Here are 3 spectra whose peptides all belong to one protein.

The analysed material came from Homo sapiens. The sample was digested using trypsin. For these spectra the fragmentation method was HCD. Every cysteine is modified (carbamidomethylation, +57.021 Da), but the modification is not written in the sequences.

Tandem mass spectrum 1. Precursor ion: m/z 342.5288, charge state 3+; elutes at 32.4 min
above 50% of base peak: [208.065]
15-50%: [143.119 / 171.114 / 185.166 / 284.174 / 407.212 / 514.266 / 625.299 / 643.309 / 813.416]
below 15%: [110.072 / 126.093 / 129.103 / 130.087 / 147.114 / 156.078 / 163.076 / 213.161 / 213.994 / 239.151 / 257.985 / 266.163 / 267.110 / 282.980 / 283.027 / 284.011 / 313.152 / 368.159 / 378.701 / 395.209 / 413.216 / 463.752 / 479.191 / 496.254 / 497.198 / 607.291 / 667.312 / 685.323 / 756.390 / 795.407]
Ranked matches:
1) VLGLETEHK (prob. 99%)
Interpreted peaks: imm H at 110.07, y1-H2O at 129.10, y1-NH3 at 130.09, internal-LG-CO at 143.12, y1 at 147.11, internal-LG at 171.11, a2 at 185.17, b2 at 213.16, y2-H2O at 266.16, internal-EH at 267.11, y2 at 284.17, y5-H2O++ at 313.15, internal-TEH at 368.16, y6++ at 378.70, y3-H2O at 395.21, y7++ at 407.21, y3 at 413.22, y8++ at 463.75, y4-H2O at 496.25, internal-ETEH at 497.20, y4 at 514.27, y5-H2O at 625.30, y5 at 643.31, y6 at 756.39, y7-H2O at 795.41, y7 at 813.42

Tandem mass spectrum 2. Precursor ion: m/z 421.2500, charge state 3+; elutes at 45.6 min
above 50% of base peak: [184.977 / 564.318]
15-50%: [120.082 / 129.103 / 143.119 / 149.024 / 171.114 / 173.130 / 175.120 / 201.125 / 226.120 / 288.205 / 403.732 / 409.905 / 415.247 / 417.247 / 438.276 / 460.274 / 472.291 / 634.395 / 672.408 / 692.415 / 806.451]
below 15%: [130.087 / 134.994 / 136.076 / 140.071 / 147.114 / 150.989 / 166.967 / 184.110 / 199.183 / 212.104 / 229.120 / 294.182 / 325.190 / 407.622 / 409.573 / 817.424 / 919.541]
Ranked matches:
1) QTIINKFELR (prob. 99%)
Interpreted peaks: imm F at 120.08, y1 at 175.12, b2-H2O at 212.10, y2 at 288.21, b3-H2O at 325.19, y6++ at 403.73, precursor-H2O+++ at 415.25, y3 at 417.25, b4-H2O at 438.28, y7++ at 460.27, y4 at 564.32, y5 at 692.42, y6 at 806.45, y7 at 919.54

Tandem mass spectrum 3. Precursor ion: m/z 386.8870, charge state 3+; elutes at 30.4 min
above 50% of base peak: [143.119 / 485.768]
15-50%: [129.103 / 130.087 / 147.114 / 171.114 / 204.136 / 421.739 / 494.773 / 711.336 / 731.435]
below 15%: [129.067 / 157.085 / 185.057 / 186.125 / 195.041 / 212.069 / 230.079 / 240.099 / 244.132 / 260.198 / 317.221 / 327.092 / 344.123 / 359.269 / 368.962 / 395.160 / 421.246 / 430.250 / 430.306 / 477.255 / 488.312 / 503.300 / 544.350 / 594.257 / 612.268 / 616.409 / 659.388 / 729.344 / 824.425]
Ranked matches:
1) GLEQDKEVLK (prob. 99%)
Interpreted peaks: y1-H2O at 129.10, y1-NH3 at 130.09, a2 at 143.12, y1 at 147.11, b2 at 171.11, internal-DK at 244.13, y2 at 260.20, y3 at 359.27, y7-H2O++ at 421.25, y7-NH3++ at 421.74, y7++ at 430.25, y8-H2O++ at 485.77, y4 at 488.31, y8++ at 494.77, y5 at 616.41, y6 at 731.44

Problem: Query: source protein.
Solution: Pericentrin (PCNT, O95613).